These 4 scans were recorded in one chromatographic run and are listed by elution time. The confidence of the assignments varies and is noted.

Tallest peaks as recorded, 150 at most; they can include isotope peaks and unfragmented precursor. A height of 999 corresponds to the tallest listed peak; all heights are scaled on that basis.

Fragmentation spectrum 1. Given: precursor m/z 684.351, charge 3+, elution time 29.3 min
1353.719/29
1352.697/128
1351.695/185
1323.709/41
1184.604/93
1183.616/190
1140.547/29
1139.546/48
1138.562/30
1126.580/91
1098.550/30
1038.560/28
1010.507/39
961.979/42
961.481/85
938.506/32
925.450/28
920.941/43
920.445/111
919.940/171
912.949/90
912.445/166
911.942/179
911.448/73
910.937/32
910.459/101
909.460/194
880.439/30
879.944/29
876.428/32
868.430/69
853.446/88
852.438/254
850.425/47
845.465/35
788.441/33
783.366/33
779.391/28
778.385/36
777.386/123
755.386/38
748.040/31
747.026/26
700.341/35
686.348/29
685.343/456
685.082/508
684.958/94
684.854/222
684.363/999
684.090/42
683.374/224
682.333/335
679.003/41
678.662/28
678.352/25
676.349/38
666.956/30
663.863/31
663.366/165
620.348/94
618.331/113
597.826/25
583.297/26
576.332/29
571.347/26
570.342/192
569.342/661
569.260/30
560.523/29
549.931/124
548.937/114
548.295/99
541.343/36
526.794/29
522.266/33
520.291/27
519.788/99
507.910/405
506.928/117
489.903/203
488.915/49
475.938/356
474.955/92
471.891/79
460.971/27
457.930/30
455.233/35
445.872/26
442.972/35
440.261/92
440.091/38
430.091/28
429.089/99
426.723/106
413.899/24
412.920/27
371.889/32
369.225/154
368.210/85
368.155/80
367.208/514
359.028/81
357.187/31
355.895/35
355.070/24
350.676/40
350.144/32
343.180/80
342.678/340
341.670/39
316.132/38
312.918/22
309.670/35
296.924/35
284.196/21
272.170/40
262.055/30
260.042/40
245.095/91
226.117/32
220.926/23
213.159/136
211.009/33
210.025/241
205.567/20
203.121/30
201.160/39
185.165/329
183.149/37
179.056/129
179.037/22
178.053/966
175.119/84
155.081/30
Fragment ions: y1 175.12 | a2 185.17 | b2 213.16 | GPA internal 226.12 | y2 272.17 | b3 284.20 | APM(+15.99) internal 316.13 | y6++ 342.68 | y6++ isotope 343.18 | AER internal 357.19 | y3 369.23 | y8++ 426.72 | y4 440.26 | y9++ 455.23 | a5 541.34 | b5 569.34 | b5 isotope 570.34 | b5 2nd isotope 571.35 | y6-CH4SO 620.35 | y7 755.39 | y8-CH4SO 788.44 | y9-CH4SO 845.47 | y8 852.44 | y8 isotope 853.45 | y9 909.46 | y9 isotope 910.46 | y18-H2O++ 910.94 | y18++ 919.94 | y18++ isotope 920.45 | y18++ 2nd isotope 920.94 | y10 1010.51
Plausible peptides:
1. IVAERP(+15.99)GTNSTGPAPM(+15.99)APPR [weak]
2. IVAERPGTNSTGPAP(+15.99)M(+15.99)APPR [very weak]

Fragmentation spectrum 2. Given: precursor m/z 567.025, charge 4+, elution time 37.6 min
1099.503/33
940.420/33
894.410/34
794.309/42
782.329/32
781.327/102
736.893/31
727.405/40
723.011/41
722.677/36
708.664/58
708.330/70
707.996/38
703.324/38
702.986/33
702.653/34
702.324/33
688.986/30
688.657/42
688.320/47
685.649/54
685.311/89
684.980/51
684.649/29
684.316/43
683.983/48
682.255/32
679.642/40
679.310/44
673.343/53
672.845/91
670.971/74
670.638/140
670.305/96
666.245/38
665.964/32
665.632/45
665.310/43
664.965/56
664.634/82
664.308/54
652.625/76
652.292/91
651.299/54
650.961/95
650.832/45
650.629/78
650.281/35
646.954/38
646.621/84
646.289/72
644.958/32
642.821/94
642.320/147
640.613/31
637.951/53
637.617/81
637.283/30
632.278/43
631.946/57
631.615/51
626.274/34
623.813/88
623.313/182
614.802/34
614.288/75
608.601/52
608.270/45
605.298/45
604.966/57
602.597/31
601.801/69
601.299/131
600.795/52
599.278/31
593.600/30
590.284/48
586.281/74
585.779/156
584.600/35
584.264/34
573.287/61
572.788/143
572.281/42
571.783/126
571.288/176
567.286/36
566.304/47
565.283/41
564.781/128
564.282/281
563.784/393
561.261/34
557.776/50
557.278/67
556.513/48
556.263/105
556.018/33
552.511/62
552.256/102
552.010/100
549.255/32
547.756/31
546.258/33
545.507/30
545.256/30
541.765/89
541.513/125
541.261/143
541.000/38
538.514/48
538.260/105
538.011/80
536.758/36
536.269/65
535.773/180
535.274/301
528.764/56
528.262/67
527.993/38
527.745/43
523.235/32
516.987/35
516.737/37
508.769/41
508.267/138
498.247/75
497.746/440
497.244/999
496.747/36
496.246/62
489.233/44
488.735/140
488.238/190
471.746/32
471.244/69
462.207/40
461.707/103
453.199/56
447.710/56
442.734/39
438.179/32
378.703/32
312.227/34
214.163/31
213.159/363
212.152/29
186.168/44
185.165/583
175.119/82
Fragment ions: y1 175.12 | a2 185.17 | a2 isotope 186.17 | b2 213.16 | b2 isotope 214.16 | b3 312.23 | y7-NH3++ 471.24 | y7-NH3++ isotope 471.75 | y8++ 508.27 | y8++ isotope 508.77 | b10-H2O++ 552.26 | b10++ 561.26 | y9-H2O++ 563.78 | y9-H2O++ isotope 564.28 | y9-H2O++ 2nd isotope 564.78 | y9-H2O++ 3rd isotope 565.28 | y9++ 572.79 | y9++ isotope 573.29 | y10-NH3++ 614.80 | y10++ 623.31 | y10++ isotope 623.81 | y11++ 672.85 | y11++ isotope 673.34 | y17+++ 684.98 | y17+++ isotope 685.31 | y17+++ 2nd isotope 685.65 | y18+++ 722.68 | y18+++ isotope 723.01 | y12++ 736.89
Plausible peptides:
1. VLVNDAQKVTEGQQERLER with an iron(III) ion in place of three protons (+52.911 Da) (unlocalised) [strong]

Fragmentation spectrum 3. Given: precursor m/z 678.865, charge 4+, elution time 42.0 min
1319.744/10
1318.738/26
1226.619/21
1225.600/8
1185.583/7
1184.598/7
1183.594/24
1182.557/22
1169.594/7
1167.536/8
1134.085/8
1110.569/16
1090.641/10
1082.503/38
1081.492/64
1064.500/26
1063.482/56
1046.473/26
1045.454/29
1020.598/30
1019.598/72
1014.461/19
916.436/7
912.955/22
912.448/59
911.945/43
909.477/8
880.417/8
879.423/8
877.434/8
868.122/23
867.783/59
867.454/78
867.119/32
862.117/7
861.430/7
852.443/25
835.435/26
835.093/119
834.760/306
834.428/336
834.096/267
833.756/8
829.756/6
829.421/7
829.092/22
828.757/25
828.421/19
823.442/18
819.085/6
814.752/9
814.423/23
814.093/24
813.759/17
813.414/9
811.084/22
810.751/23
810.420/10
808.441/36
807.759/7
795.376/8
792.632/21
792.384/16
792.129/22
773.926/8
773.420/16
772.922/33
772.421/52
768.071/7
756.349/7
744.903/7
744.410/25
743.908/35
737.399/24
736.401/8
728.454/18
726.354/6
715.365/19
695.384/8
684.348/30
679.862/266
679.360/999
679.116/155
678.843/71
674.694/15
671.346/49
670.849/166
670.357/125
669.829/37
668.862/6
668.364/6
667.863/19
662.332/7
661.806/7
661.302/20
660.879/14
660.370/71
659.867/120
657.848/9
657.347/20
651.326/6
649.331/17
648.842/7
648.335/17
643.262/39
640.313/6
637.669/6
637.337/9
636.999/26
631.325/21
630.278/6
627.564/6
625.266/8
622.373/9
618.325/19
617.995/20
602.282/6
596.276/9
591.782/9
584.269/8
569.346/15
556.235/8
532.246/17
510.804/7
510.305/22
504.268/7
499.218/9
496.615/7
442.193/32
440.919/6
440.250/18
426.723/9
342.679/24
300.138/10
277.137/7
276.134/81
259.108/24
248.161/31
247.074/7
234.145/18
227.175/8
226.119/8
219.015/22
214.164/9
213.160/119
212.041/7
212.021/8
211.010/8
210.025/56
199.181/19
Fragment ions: -
Plausible peptides: unidentified

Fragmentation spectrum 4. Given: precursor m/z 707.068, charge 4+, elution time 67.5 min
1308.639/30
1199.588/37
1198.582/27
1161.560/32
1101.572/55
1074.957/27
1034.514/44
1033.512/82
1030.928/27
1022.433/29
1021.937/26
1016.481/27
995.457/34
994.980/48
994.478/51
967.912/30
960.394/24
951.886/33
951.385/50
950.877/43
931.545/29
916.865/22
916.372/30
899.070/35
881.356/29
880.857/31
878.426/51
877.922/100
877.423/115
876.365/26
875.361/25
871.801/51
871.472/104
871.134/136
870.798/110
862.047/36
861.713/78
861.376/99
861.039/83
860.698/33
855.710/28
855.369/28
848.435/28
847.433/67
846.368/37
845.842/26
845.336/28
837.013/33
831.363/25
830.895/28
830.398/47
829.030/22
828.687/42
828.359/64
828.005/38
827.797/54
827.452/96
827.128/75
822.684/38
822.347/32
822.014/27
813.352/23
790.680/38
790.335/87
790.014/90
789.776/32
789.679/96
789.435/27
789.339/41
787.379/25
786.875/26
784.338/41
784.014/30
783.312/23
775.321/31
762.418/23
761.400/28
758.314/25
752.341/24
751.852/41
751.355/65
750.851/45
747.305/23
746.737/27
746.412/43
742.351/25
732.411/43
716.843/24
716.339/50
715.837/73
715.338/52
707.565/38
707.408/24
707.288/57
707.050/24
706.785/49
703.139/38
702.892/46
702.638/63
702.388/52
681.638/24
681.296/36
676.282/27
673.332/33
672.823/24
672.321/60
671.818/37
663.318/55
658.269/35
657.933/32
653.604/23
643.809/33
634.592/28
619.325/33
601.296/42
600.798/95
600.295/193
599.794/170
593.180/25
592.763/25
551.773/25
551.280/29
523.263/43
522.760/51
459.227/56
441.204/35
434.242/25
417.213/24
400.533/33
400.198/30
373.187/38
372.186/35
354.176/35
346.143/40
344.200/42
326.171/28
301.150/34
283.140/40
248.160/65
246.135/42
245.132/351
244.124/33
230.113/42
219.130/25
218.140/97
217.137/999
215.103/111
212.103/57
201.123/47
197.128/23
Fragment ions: a2 217.14 | a2 isotope 218.14 | b2 245.13 | b2 isotope 246.14 | y2 248.16 | PVE internal 326.17 | b3 344.20 | y3-NH3 417.21 | y3 434.24 | b4 459.23 | y5 619.33 | y16+++ 681.30 | y6 732.41 | y19+++ 789.68 | y19+++ isotope 790.01 | y7-NH3 830.40 | y7 847.43 | y7 isotope 848.44 | y21+++ 861.04 | y21+++ isotope 861.38 | y21+++ 2nd isotope 861.71 | y21+++ 3rd isotope 862.05 | y8-NH3 1016.48 | y8 1033.51 | y8 isotope 1034.51 | y9 1161.56 | y10 1308.64
Plausible peptides:
1. MIVDPVEPHGEM(+15.99)KFQWDLNAWTK with a calcium ion in place of two protons (+37.947 Da) (unlocalised) [strong]

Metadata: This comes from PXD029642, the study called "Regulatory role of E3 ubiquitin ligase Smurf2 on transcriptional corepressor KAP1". Species: Homo sapiens. HEK293T cells co-transfected (PEI); NP-40 lysis; anti-FLAG (or anti-MYC) immunoprecipitation; urea elution; LC-MS/MS on Q Exactive; Proteome Discoverer searches including GlyGly (ubiquitin remnant) and phospho modifications. The sample: strain: HEK293T; material: cells; genotype: FLAG-KAP1 overexpression. The protease used was trypsin. Instrument: Q Exactive; fragmentation: HCD.